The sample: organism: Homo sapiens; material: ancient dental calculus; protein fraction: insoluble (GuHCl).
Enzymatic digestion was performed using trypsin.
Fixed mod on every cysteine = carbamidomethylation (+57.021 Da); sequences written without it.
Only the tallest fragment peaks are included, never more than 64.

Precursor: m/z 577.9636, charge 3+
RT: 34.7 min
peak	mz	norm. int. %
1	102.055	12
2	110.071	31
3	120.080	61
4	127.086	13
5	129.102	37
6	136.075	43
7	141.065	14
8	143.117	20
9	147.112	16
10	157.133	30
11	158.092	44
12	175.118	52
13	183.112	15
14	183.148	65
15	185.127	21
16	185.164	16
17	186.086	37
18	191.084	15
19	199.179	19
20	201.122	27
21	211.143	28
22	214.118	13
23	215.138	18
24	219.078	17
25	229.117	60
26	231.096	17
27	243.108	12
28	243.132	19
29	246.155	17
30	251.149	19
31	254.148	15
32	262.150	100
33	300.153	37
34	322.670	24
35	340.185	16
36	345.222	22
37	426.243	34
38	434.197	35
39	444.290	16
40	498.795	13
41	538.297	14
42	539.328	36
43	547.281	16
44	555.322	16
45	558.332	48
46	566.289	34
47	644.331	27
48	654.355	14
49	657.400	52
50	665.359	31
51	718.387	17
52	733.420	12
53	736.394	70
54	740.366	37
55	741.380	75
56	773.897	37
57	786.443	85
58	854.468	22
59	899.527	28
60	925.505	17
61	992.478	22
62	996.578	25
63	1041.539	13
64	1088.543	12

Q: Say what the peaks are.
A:
- 175.118: y1 +R
- 262.150: y2 +S
- 434.197: y4 +GN[Deamidated]
- 547.281: y5 +I
- 644.331: y6 +P
- 322.670: y6²⁺
- 992.478: y10
- 773.897: y15²⁺
- 186.086: b2 +NA
- 243.108: b3 +G
- 1088.543: b11
- 158.092: a2
- 120.080: imm. F

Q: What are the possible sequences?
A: NAGILRDFGGSPIGN[Deamidated]SR, near certain

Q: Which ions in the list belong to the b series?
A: b2, b3 and b11.

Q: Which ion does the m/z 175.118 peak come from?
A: At m/z 175.118 the ion is y1, which denotes the last residue (R), charge 1+.

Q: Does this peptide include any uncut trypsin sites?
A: 1 altogether: after R6.

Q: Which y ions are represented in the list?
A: y1, y2, y4, y5, y6, y10 and y15.